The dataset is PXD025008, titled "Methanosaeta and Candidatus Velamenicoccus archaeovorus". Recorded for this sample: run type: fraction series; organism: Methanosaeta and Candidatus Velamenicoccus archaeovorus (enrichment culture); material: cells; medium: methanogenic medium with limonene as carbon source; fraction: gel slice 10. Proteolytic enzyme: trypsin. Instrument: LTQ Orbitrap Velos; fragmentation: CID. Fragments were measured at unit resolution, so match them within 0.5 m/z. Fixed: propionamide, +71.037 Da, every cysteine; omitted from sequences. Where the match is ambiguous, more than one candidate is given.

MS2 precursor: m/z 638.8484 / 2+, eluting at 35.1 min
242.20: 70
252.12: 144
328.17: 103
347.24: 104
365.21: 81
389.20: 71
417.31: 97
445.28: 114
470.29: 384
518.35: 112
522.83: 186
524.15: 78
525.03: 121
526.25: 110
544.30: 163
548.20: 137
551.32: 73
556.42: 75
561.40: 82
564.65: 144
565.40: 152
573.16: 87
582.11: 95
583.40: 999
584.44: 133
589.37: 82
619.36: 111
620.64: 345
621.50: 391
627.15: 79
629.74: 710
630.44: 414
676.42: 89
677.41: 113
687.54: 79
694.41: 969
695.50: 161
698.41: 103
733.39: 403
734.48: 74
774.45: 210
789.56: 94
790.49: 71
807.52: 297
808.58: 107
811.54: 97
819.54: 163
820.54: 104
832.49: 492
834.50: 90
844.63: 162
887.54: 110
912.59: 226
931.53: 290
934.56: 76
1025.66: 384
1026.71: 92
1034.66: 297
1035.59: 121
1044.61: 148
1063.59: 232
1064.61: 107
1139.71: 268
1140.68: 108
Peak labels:
470.29 y4
583.40 y5 +L
698.41 y6 +D
811.54 y7 +I
912.59 y8 +T
1025.66 y9 +L
1139.71 y10 +N
252.12 b2 +HN
365.21 b3 +L
694.41 b6 +TID
807.52 b7 +L
565.40 y5-H2O
347.24 b3-H2O
561.40 b5-H2O
676.42 b6-H2O
677.41 b6-NH3
789.56 b7-H2O
887.54 b8-NH3
551.32 a5
629.74 precursor-H2O^2+
584.44 y5 iso1
695.50 b6 iso1
808.58 b7 iso1
1026.71 y9 iso1
1140.68 y10 iso1
Candidate: HNLTIDLPPEK (confidence 0.99)
Error: -0.0 ppm
Bonds covered: 7 of 10
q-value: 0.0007
Order taken from the database: P8-K11